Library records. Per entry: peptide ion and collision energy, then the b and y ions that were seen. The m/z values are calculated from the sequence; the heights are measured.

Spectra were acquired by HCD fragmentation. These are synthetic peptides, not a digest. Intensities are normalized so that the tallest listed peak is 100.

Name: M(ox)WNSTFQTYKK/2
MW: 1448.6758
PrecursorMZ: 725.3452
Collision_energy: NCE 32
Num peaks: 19
147.113 18 y1
275.208 22 y2
334.122 59 b2
438.271 21 y3
448.165 24 b3
458.250 2 y7++
501.766 3 y8++
535.197 5 b4
539.319 31 y4
558.788 4 y9++
651.828 8 y10++
667.377 15 y5
783.313 2 b6
814.446 28 y6
911.372 2 b7
915.493 30 y7
1002.525 61 y8
1116.568 100 y9
1302.648 15 y10

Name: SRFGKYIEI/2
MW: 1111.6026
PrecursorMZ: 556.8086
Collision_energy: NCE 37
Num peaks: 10
132.102 23 y1
244.140 18 b2
261.145 7 y2
370.198 40 b6++
426.740 18 b7++
448.230 24 b4
576.325 100 b5
739.389 88 b6
852.473 13 b7
981.515 13 b8

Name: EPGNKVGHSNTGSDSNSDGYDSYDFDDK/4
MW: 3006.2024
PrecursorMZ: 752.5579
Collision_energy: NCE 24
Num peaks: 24
147.113 5 y1
189.087 33 y3++
262.140 15 y2
377.167 15 y3
502.696 9 y8++
524.235 19 y4
584.227 15 y9++
612.738 5 y10++
614.261 11 b19+++
639.262 52 y5
690.811 7 b14++
734.327 29 b15++
791.348 16 b16++
802.325 44 y6
834.864 23 b17++
889.357 59 y7
892.378 22 b18++
920.888 83 b19++
1002.420 12 b20++
1004.384 100 y8
1059.933 9 b21++
1167.448 7 y9
1224.469 18 y10
1339.496 8 y11

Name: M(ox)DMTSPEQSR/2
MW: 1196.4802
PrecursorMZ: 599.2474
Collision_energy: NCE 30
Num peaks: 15
175.119 9 y1
262.151 7 y2
263.070 61 b2
308.656 6 y5++
352.172 1 y6++
390.210 8 y3
394.110 41 b3
495.158 7 b4
519.252 3 y4
582.190 1 b5
616.305 88 y5
703.337 72 y6
804.385 100 y7
935.425 39 y8
1050.452 17 y9

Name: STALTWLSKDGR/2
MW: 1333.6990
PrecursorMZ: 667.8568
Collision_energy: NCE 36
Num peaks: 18
175.119 9 y1
189.087 15 b2
232.140 86 y2
260.124 30 b3
347.167 20 y3
373.208 7 b4
431.233 9 y7++
474.256 6 b5
475.262 11 y4
481.756 12 y8++
538.298 6 y9++
562.294 64 y5
573.817 5 y10++
675.378 75 y6
861.458 90 y7
962.505 100 y8
1075.589 20 y9
1146.627 20 y10

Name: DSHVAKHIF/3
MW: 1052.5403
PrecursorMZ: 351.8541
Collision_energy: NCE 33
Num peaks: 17
166.086 100 y1
203.066 5 b2
279.170 16 y2
308.184 5 y5++
340.125 33 b3
357.719 4 y6++
388.196 6 b7++
416.229 21 y3
426.248 8 y7++
439.194 14 b4
444.738 2 b8++
469.764 11 y8++
510.231 9 b5
544.324 5 y4
615.361 9 y5
638.326 2 b6
714.430 6 y6

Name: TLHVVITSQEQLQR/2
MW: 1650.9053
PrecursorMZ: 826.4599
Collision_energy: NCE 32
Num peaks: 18
175.119 14 y1
215.139 2 b2
303.178 3 y2
352.198 100 b3
416.262 4 y3
451.266 46 b4
544.320 6 y4
550.335 21 b5
663.419 5 b6
673.363 3 y5
719.394 14 y12++
801.421 5 y6
888.453 16 y7
989.501 43 y8
1102.585 53 y9
1201.654 85 y10
1300.722 38 y11
1437.781 2 y12

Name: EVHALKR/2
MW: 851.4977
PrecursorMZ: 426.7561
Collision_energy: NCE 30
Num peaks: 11
175.119 27 y1
229.118 1 b2
303.214 7 y2
312.701 100 y5++
362.235 12 y6++
366.177 11 b3
416.298 21 y3
437.214 4 b4
487.335 54 y4
550.298 1 b5
624.394 29 y5

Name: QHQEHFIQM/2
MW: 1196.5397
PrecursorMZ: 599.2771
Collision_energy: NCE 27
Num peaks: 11
150.058 33 y1
278.117 100 y2
330.646 14 b5++
391.201 21 y3
404.180 23 b6++
460.722 49 b7++
524.752 77 b8++
535.248 30 y8++
807.353 45 b6
920.437 67 b7
932.429 26 y7

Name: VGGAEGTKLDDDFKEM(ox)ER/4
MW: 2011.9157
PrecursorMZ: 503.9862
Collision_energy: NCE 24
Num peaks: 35
157.097 3 b2
175.119 1 y1
214.119 1 b3
285.156 1 b4
290.623 1 y4++
304.162 1 y2
354.671 1 y5++
414.198 1 b5
428.205 12 y6++
451.197 1 y3
464.740 1 b10++
481.226 1 y11+++
485.719 2 y7++
514.908 1 y12+++
522.254 1 b11++
533.915 3 y13+++
543.232 2 y8++
576.930 2 y14+++
579.767 2 b12++
580.240 2 y4
600.609 2 y15+++
600.745 1 y9++
613.609 1 b17+++
619.616 22 y16+++
638.623 100 y17+++
657.288 1 y10++
700.362 1 b8
708.334 1 y5
721.335 1 y11++
771.859 1 y12++
800.370 2 y13++
813.446 1 b9
855.388 1 b16++
855.403 1 y6
864.891 1 y14++

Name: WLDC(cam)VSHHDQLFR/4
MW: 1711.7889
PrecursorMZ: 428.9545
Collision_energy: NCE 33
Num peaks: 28
161.597 1 y2++
175.119 48 y1
218.139 2 y3++
300.171 11 b2
318.163 2 y7+++
322.187 70 y2
347.174 3 y8+++
384.163 6 b9+++
408.212 75 y6++
415.198 26 b3
433.540 7 y10+++
435.271 47 y3
471.882 6 y11+++
476.741 66 y7++
509.577 3 y12+++
513.566 2 b12+++
520.257 85 y8++
563.330 54 y4
569.791 30 y9++
575.228 1 b4
575.740 4 b9++
649.807 37 y10++
678.357 69 y5
707.320 49 y11++
815.416 100 y6
952.475 8 y7
1039.507 15 y8
1138.575 2 y9